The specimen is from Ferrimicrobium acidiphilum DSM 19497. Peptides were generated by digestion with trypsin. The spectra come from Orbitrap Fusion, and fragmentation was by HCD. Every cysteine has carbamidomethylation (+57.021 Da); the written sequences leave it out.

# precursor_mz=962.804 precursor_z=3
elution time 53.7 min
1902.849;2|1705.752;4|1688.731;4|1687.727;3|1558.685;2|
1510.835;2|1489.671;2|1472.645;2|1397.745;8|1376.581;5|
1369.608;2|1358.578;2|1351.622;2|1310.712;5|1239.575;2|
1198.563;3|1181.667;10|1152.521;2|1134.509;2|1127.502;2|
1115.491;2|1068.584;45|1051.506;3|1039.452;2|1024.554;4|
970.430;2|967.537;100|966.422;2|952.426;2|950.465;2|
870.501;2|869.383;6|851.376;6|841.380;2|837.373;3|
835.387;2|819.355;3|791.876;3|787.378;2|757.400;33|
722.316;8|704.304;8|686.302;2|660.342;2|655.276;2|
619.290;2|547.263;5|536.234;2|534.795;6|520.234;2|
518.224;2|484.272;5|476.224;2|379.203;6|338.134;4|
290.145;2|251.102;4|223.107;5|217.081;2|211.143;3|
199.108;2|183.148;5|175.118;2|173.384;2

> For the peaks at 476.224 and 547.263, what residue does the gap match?
The gap is 71.039, which matches alanine (A), residue mass 71.037.

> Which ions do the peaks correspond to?
y1 at 175.12, internal PL-CO at 183.15, internal PT at 199.11, internal PL at 211.14, internal SQ[Deamidated] at 217.08, a2 at 223.11, b2 at 251.10, y2 at 290.15, b3 at 338.13, y6^2 at 379.20, y3 at 476.22, y8^2 at 484.27, b5-H2O at 518.22, y9^2 at 534.80, b5 at 536.23, y4 at 547.26, y5 at 660.34, b6-H2O at 704.30, b6 at 722.32, y6 at 757.40, b7-H2O at 851.38, b7 at 869.38, b8-H2O at 952.43, y8 at 967.54, b8 at 970.43, y9 at 1068.58, b9-H2O at 1115.49, y10 at 1181.67, y11 at 1310.71, b11-H2O at 1358.58, b11 at 1376.58, y12 at 1397.75, b12-NH3 at 1472.65, b12 at 1489.67, y13 at 1510.84, b13-H2O at 1558.69, b14-H2O at 1687.73, b14-H2O M+1 at 1688.73, b14 at 1705.75, b16-NH3 at 1902.85

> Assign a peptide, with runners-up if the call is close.
SYSPTWFTYNELSQ[Deamidated]ITPLPIAWDR
Confidence: very high, 99%
Lower-ranked matches: nothing close

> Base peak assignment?
m/z 967.537 represents y8, namely the last 8 residues (PLPIAWDR), charge 1+.